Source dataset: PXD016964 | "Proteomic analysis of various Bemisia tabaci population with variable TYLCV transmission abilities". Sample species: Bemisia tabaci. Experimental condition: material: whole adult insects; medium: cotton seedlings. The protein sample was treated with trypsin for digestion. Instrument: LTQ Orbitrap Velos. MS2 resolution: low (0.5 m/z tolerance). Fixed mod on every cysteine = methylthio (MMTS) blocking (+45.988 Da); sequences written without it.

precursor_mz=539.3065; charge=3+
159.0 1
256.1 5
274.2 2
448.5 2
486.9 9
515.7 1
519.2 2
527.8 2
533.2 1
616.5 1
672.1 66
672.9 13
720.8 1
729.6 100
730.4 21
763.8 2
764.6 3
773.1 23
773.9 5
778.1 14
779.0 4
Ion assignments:
ion	m/z
y5	616.5
y6 +F	763.8
y11 2+	672.1
y11 3+	448.5
y12 2+ +D	729.6
y12 3+	486.9
y13 2+ +S	773.1
b3 +ASD	274.2
b3-H2O	256.1
Hits: {"ASDPIQQLFLDKLK": 0.90}
Elemental formula: C74H122N18O22
Calculated monoisotopic mass: 1614.8981 Da
Mass error: -0.3 ppm
Bonds covered: 5 of 13
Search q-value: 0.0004
From protein: ATP synthase-coupling factor 6, mitochondrial (BEMITA_LOCUS10584, A0A9P0AHL8)
Position in protein: 32-45